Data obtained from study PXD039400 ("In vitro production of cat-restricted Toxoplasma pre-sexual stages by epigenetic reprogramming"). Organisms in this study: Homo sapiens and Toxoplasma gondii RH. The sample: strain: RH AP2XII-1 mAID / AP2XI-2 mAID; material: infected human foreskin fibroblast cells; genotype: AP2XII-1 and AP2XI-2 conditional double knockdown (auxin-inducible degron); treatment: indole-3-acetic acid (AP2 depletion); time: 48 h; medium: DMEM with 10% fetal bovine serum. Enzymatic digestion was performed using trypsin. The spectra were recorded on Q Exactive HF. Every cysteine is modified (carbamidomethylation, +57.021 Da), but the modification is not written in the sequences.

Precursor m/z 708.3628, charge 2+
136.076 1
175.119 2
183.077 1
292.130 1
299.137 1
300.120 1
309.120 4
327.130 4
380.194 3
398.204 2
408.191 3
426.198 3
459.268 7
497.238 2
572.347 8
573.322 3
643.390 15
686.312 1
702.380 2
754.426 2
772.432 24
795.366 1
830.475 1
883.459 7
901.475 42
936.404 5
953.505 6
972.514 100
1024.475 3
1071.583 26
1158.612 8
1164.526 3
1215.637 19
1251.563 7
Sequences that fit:
#1 EAGSVAEEALGNIR	0.99
PTMs: none
Chemical formula: C58H98N18O23
Matched intensity: 85%
Cleavages seen: 10 of 13
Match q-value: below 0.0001
Protein's organism: Toxoplasma gondii
Peak annotations: y9 = 972.51, y8 = 901.48, y10 = 1071.58, y7 = 772.43, y12 = 1215.64, y6 = 643.39, y5 = 572.35, y11 = 1158.61, y4 = 459.27, y8-H2O = 883.46, b4-H2O = 327.13, b5-H2O = 426.20, b6-H2O = 497.24, y7-H2O = 754.43, y1 = 175.12, b2-H2O = 183.08